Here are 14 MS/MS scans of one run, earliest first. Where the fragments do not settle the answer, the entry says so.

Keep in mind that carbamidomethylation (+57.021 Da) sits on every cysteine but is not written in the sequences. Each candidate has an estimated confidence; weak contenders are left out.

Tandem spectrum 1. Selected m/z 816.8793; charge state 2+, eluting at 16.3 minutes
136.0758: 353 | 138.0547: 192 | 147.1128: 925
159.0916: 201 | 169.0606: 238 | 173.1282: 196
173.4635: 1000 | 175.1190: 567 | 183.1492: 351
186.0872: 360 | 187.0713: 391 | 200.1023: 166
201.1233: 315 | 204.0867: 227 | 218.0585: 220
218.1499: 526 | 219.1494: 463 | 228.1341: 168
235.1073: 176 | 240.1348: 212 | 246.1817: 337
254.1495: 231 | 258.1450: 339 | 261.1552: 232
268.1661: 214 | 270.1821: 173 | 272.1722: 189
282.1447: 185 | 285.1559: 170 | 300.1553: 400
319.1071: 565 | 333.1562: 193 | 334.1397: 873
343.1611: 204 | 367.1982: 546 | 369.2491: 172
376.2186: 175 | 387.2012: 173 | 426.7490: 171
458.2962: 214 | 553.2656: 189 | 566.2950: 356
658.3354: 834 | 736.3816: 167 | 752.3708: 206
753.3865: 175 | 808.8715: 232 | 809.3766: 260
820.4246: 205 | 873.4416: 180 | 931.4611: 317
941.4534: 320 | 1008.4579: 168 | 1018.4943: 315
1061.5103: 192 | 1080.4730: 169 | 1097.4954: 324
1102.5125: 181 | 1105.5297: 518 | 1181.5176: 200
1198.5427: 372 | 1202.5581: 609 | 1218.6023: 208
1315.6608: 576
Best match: ADFVTDDNNHNGIAK isolated at M+2 (prob. 0.99)
Elemental formula: C68H103N21O26
Measured neutral mass: 1631.744 Da (M+2 peak)
Fragment ions:
147.1128,y1
334.1397,b3
218.1499,y2
187.0713,b2
1198.5427,y11
1097.4954,y10
201.1233,y2-NH3
169.0606,b2-H2O
1181.5176,y11-NH3
285.1559,int(NGI)
1080.4730,y10-NH3

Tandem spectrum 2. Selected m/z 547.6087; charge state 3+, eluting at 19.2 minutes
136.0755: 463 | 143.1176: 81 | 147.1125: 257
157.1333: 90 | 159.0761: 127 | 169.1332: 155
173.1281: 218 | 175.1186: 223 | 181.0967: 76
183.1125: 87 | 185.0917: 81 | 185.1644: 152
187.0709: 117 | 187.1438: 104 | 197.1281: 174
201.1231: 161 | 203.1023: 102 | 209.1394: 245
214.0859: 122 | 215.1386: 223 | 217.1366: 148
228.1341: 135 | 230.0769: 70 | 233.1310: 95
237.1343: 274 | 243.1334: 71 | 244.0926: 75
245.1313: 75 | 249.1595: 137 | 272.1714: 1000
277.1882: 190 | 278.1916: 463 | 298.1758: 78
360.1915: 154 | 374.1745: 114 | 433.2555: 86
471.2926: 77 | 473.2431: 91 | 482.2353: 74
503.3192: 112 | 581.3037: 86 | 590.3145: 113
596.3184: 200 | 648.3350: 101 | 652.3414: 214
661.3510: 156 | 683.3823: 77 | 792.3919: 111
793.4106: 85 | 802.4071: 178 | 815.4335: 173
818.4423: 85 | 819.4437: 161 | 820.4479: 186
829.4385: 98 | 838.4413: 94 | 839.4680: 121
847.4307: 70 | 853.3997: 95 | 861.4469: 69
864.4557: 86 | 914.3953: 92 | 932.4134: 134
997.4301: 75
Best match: KSTPYAAQMAAETAAK isolated at M+2 (prob. 0.65); else HVPVYITEDM[+15.9949]VGHK (prob. 0.05)
Measured neutral mass: 1639.804 Da (M+2 peak)
Fragment ions (top candidate):
136.0755,Imm-Y
147.1125,y1
201.1231,y2-NH3
661.3510,y7
360.1915,b7^2+
590.3145,y6
792.3919,y8
648.3350,b6
847.4307,b8

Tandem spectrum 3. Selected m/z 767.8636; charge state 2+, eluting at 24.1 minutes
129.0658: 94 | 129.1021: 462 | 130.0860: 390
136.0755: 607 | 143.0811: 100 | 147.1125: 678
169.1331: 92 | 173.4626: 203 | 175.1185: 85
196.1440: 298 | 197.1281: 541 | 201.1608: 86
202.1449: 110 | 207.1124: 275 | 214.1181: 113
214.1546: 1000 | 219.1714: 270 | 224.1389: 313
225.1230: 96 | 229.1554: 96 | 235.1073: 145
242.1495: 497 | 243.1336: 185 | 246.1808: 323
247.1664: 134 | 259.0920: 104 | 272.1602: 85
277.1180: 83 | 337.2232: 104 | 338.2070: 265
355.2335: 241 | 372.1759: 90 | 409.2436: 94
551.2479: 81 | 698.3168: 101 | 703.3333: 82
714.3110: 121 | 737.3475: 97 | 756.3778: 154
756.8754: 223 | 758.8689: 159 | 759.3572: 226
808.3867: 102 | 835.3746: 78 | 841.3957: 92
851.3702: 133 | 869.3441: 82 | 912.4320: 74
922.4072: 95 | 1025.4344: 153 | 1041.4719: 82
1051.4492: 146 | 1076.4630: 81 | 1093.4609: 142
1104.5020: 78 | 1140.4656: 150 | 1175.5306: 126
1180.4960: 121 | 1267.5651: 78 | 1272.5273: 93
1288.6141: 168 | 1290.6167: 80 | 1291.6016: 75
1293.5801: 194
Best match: QLLEEAH[+15.9949]CEYVK (prob. 0.70)
Measured neutral mass: 1533.713 Da
Fragment ions:
214.1546,a2
147.1125,y1
136.0755,Imm-Y
242.1495,b2
129.1021,y1-H2O
130.0860,y1-NH3
246.1808,y2
224.1389,b2-H2O
338.2070,b3-NH3
355.2335,b3
1293.5801,y10
243.1336,int(LE)
1051.4492,y8
851.3702,y6
1180.4960,y9
337.2232,b3-H2O
259.0920,int(EE)
698.3168,y5
225.1230,b2-NH3
229.1554,y2-NH3
922.4072,y7
409.2436,y3
1272.5273,b10-NH3
372.1759,int(LEE)

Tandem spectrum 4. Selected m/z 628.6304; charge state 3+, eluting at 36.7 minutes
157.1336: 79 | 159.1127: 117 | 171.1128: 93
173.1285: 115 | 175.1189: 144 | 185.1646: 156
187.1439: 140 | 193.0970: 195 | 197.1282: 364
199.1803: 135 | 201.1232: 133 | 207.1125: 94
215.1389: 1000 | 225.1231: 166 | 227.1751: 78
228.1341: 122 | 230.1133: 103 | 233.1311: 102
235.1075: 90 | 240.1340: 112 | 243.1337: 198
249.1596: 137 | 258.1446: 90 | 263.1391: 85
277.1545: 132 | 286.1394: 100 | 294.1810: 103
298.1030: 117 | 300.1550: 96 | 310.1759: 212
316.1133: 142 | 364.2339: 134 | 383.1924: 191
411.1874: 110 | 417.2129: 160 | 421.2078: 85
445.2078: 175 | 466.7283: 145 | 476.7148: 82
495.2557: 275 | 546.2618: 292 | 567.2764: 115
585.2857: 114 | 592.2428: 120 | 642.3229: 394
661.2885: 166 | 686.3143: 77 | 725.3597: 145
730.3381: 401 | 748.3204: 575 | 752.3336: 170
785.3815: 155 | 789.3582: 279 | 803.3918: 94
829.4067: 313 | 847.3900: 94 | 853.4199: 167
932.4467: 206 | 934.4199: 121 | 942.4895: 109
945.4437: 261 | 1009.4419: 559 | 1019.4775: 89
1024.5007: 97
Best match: EKYPDAVFSVSN[+0.9840]GENAR (prob. 0.98)
Elemental formula: C81H122N22O30
Mass error: -0.2 ppm
Measured neutral mass: 1882.869 Da
Fragment ions:
748.3204,y7
546.2618,y5
932.4467,b8-H2O
383.1924,int(PDAV)
661.2885,y6
785.3815,b7-H2O
466.7283,b8-H2O^2+
175.1189,y1
934.4199,y9
240.1340,b2-H2O
286.1394,int(DAV)
847.3900,y8
803.3918,b7
258.1446,b2
1019.4775,b9-H2O
421.2078,b3
686.3143,b6-H2O

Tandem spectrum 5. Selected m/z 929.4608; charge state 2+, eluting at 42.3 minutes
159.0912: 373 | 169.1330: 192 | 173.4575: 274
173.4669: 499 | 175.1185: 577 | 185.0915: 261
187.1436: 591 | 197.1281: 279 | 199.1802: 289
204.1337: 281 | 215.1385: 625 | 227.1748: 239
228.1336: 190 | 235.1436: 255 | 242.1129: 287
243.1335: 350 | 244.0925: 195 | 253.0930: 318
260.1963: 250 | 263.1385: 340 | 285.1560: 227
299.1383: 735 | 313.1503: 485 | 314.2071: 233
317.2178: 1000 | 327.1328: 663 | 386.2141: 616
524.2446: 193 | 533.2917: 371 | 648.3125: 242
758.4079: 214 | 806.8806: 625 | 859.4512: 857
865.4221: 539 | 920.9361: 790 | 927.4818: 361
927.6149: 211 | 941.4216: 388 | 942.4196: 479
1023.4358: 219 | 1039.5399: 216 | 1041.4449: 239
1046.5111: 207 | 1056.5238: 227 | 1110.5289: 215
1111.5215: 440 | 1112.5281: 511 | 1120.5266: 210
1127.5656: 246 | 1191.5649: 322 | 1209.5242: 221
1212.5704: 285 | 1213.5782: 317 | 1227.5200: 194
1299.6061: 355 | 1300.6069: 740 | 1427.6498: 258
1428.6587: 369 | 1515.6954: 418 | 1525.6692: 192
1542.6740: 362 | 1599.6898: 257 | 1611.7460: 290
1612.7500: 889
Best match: HDVTAVVQTIEYDPNR isolated at M+1 (prob. 0.35); else SPALDSCPQRRGVCVR (prob. 0.10)
Measured neutral mass: 1856.907 Da (M+1 peak)
Fragment ions (top candidate):
386.2141,y3
175.1185,y1
253.0930,b2
524.2446,b5

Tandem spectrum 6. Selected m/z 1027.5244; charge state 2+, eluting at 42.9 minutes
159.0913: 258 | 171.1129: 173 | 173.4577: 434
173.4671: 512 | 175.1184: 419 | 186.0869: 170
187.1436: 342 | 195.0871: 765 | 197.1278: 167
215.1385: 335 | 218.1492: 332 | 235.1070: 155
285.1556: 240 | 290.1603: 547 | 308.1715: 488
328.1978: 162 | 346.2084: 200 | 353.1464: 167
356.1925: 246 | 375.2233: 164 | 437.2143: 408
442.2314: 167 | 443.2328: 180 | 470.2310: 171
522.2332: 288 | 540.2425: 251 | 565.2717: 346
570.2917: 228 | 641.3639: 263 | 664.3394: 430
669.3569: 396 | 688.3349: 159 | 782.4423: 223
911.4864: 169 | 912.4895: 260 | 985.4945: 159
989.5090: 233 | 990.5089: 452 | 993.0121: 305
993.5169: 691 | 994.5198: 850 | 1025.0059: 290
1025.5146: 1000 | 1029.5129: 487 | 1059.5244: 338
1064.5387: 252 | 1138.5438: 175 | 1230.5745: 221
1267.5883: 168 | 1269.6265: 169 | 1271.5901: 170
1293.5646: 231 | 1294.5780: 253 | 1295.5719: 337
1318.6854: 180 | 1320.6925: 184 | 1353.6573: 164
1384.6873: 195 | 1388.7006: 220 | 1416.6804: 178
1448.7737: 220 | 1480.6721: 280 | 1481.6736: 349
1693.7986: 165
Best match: none found
Measured neutral mass: 2053.034 Da

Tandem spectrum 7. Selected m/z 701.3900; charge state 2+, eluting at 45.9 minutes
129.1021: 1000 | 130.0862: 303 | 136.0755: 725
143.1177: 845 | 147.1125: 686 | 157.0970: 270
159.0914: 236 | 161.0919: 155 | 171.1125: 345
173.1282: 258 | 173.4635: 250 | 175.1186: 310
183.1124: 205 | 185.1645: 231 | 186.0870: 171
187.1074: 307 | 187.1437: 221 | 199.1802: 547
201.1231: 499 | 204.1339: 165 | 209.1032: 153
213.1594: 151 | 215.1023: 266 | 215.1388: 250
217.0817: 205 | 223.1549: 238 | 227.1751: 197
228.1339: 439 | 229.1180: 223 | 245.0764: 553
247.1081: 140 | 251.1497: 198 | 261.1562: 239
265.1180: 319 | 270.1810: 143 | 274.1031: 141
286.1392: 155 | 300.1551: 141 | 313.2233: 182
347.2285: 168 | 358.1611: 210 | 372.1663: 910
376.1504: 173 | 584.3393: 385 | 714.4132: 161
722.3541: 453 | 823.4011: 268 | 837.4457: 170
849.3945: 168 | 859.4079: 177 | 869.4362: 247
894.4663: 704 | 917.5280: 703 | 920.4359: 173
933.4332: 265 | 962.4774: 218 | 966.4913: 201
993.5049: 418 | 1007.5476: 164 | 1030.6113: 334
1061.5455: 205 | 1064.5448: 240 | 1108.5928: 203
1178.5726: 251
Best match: unassigned
Measured neutral mass: 1400.765 Da

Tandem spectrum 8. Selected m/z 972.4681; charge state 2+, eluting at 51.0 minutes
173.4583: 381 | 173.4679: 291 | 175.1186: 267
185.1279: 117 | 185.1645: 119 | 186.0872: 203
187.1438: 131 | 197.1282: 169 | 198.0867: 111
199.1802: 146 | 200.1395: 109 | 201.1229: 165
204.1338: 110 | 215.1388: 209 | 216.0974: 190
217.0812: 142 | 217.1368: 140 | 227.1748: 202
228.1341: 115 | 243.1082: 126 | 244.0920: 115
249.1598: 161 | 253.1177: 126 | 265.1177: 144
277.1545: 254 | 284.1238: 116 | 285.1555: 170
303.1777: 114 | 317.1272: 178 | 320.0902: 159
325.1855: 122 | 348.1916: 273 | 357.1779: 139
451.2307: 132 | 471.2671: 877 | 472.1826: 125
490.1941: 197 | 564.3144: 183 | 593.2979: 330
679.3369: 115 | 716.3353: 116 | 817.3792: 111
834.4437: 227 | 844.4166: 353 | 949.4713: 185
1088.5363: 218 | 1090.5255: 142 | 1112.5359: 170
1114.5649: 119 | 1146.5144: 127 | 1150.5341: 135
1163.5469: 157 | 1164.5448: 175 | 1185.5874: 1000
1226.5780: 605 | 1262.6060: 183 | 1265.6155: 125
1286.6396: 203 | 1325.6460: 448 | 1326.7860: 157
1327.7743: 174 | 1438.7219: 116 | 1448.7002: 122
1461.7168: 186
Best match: LAHEIDQNNQVGQMLAY (prob. 0.85)
Elemental formula: C83H130N24O28S
Mass error: +0.5 ppm
Measured neutral mass: 1942.922 Da
Fragment ions:
348.1916,y3-H2O
564.3144,b5
1262.6060,b11
1164.5448,b10 iso1
1163.5469,b10
451.2307,b4
1146.5144,b10-NH3
253.1177,y2
1265.6155,y11
185.1279,b2
679.3369,b6

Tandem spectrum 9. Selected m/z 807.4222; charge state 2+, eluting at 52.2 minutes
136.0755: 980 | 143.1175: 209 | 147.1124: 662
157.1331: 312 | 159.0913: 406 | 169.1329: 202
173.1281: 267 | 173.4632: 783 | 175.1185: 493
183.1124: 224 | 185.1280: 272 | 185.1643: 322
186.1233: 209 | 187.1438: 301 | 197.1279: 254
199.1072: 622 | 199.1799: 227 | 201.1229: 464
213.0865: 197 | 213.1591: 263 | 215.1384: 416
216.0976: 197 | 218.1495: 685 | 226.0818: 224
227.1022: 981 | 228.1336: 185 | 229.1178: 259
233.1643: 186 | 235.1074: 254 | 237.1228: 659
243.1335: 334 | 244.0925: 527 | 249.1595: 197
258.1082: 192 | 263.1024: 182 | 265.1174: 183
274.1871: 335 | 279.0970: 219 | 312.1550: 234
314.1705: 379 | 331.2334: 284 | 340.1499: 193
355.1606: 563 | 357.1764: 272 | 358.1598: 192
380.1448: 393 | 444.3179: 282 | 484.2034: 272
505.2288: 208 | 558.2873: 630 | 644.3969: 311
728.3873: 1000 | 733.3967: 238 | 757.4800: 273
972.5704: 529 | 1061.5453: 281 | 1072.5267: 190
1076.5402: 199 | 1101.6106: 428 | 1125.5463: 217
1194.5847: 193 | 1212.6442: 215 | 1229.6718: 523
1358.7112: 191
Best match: ENIALNNIDNIDVR isolated at M+1 (prob. 0.45)
Measured neutral mass: 1612.830 Da (M+1 peak)
Fragment ions:
244.0925,b2
175.1185,y1
274.1871,y2
357.1764,b3
733.3967,y13-H2O^2+
226.0818,b2-H2O
216.0976,a2
340.1499,b3-NH3
1072.5267,y9

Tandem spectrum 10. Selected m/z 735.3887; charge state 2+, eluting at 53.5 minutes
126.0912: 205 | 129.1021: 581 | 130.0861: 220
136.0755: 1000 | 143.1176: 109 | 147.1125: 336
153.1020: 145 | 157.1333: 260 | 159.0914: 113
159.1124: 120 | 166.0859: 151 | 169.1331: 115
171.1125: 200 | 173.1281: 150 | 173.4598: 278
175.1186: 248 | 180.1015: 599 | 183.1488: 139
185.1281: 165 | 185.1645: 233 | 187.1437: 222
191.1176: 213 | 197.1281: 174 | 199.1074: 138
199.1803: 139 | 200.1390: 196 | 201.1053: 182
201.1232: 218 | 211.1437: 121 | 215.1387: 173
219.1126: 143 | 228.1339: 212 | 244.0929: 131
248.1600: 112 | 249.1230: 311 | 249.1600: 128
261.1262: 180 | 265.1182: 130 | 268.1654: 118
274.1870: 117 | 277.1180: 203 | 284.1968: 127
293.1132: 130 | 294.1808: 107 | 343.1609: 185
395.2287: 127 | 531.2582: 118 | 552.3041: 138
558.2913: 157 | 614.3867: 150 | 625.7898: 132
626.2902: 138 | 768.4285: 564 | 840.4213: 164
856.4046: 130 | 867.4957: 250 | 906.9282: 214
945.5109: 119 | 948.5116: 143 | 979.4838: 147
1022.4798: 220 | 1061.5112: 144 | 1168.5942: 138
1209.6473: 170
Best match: IM[+15.9949]DQVVPIYFTK (prob. 0.99)
Elemental formula: C69H108N14O19S
Mass error: -0.5 ppm
Measured neutral mass: 1468.763 Da
Fragment ions:
136.0755,Imm-Y
129.1021,y1-H2O
768.4285,y6
147.1125,y1
867.4957,y7
130.0861,y1-NH3
343.1609,int(DQV)
261.1262,b2
197.1281,b2-CH4SO
1209.6473,y10
558.2913,y4
395.2287,y3
248.1600,y2

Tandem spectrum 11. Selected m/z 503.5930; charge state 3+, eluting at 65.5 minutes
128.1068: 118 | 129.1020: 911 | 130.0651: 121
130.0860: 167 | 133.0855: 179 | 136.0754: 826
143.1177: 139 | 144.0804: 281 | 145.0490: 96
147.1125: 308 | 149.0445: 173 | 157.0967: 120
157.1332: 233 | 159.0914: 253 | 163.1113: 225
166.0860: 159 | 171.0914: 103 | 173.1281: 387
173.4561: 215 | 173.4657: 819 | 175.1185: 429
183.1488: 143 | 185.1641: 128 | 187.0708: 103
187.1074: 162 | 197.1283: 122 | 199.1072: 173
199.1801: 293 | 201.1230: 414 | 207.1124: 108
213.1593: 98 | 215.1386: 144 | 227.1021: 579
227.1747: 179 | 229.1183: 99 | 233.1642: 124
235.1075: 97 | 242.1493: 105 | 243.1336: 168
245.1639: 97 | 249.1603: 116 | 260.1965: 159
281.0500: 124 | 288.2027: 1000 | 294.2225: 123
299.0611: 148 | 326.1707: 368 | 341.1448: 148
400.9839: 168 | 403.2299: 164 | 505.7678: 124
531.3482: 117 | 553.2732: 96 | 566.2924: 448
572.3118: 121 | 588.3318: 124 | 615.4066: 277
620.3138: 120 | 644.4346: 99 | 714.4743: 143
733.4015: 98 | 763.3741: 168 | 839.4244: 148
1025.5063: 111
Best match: GVPEVWSSVYDIR isolated at M+2 (prob. 0.99)
Elemental formula: C69H103N17O21
Measured neutral mass: 1507.757 Da (M+2 peak)
Fragment ions:
288.2027,y2
129.1020,a2
136.0754,Imm-Y
566.2924,y4
175.1185,y1
326.1707,int(VPE)
159.0914,Imm-W
403.2299,y3
839.4244,y7
157.0967,b2
1025.5063,y8

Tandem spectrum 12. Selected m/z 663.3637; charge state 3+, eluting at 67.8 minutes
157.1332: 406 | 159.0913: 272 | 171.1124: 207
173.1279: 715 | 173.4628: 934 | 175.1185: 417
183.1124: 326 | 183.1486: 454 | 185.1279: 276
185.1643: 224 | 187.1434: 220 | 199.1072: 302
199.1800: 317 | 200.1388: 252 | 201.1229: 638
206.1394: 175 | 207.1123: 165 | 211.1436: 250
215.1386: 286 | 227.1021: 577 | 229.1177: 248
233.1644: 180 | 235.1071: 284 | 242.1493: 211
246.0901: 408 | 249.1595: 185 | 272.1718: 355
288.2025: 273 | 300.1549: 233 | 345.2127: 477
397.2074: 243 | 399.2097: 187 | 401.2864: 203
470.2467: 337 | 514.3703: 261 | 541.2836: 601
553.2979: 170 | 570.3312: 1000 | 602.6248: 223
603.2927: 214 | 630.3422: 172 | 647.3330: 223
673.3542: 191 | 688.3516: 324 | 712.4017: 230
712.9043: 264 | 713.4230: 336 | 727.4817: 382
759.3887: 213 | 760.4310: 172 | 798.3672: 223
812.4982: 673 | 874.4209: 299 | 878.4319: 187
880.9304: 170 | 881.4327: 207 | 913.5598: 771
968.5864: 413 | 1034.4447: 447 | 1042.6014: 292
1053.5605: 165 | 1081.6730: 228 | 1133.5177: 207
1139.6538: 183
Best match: EVNSGRM[+15.9949]NLGVVTLNLPR isolated at M+3 (prob. 0.65)
Measured neutral mass: 1987.069 Da (M+3 peak)
Fragment ions:
812.4982,y7
201.1229,a2
175.1185,y1
968.5864,y9
272.1718,y2
713.4230,y6
229.1177,b2
1081.6730,y10

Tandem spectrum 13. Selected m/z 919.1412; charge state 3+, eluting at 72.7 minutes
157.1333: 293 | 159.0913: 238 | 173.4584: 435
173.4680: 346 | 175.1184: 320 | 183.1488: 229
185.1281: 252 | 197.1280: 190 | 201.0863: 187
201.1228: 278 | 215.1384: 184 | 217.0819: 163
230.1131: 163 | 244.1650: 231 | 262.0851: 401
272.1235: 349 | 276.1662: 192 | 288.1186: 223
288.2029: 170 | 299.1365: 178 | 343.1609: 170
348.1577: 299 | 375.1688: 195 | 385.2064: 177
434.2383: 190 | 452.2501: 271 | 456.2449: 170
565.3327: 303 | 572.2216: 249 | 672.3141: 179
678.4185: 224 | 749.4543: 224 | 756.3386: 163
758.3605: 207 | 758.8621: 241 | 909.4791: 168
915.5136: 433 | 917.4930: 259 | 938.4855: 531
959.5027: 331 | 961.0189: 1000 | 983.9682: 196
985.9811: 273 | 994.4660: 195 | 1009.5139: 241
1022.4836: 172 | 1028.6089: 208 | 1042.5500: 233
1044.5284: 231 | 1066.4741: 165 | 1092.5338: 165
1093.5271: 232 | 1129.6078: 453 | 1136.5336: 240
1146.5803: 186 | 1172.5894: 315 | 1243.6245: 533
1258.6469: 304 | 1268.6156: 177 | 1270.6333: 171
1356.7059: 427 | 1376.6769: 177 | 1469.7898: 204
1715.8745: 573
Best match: AISEAEAYPGPSLIIAYAPCINHGIK (prob. 0.90)
Elemental formula: C125H195N31O37S
Mass error: -1.2 ppm
Measured neutral mass: 2754.402 Da
Fragment ions:
961.0189,y18^2+
1243.6245,y11
938.4855,y8
1356.7059,y12
272.1235,int(AEA)
1172.5894,y10
565.3327,int(PGPSLI)
157.1333,a2
452.2501,int(PGPSL)
185.1281,b2
1009.5139,y9
1042.5500,y19^2+
244.1650,a3
288.1186,int(SEA)
1469.7898,y13
672.3141,b7
1268.6156,b13-H2O

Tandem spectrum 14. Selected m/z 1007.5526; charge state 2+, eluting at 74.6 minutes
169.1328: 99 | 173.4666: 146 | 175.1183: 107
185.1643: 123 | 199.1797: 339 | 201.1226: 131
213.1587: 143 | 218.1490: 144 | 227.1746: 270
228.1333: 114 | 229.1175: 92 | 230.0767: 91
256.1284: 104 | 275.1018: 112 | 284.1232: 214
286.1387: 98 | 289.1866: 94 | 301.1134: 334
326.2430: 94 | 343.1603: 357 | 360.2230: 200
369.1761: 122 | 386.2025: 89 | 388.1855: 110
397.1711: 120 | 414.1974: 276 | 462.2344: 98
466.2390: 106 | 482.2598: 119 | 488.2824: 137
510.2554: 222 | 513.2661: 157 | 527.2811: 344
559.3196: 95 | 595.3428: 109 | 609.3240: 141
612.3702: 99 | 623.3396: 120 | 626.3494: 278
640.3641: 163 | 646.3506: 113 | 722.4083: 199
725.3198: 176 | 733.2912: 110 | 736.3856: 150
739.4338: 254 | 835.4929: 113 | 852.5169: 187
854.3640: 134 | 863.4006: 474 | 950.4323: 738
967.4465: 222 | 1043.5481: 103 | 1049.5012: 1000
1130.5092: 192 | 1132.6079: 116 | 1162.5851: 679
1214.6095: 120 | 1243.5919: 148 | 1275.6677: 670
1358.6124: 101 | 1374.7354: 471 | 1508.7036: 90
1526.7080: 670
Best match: D[+14.0157]APTKLVIANALADIGDFR (prob. 0.25); else DAPTK[+14.0157]LVIANALADIGDFR (prob. 0.15)
Measured neutral mass: 2013.091 Da
Fragment ions (top candidate):
1162.5851,y11
1275.6677,y12
1374.7354,y13
527.2811,b5
739.4338,b7
510.2554,b5-NH3
722.4083,b7-NH3
852.5169,b8
640.3641,b6
623.3396,b6-NH3
835.4929,b8-NH3
175.1183,y1
612.3702,a6
286.1387,int(DIG)
326.2430,int(LVI)

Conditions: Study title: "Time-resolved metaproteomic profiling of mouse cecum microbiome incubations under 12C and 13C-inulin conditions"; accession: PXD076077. Peptides were produced with trypsin as the protease. Note that the data were acquired on Orbitrap Fusion with HCD fragmentation.